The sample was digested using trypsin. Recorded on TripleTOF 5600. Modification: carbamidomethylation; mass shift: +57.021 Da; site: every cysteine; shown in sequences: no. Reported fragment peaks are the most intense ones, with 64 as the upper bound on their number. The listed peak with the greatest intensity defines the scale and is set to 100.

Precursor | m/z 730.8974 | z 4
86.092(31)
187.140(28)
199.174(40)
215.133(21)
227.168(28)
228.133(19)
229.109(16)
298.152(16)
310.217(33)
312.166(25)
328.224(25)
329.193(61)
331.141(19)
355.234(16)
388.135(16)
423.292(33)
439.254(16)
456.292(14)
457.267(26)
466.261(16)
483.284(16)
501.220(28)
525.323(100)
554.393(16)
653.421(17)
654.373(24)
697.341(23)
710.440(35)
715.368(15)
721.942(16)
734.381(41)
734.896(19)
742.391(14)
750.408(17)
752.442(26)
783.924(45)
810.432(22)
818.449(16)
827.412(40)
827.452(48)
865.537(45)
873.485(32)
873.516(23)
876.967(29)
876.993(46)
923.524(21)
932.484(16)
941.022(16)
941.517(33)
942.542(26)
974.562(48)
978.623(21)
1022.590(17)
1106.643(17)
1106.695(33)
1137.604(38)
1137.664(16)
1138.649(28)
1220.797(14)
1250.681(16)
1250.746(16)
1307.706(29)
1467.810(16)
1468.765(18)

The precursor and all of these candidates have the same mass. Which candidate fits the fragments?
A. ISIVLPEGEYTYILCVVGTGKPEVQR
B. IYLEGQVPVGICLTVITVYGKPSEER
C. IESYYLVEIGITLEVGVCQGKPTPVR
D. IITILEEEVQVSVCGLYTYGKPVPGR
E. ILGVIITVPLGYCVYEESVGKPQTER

Answer: D
Looking at matched b and y ions, we get 1 for A, 0 for B, 0 for C, 15 for D and 0 for E.

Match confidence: very strong, 99%
Assignments: 525.323 y(5) | 329.193 y(3) | 783.924 y(14)(2+) | 734.381 y(13)(2+) | 827.412 y(15)(2+) | 1137.604 y(10) | 710.440 y(7) | 423.292 b(4)-H2O | 941.517 b(8) | 310.217 b(3)-H2O | 873.485 y(8) | 876.967 y(16)(2+) | 1307.706 y(12) | 501.220 internal LEEE | 457.267 internal TILE | 312.166 y(3)-NH3 | 328.224 b(3) | 923.524 b(8)-H2O | 228.133 internal VQ | 1022.590 b(9)-H2O | 653.421 y(6) | 932.484 y(17)-NH3(2+) | 1250.681 y(11) | 388.135 internal EEE | 554.393 b(5)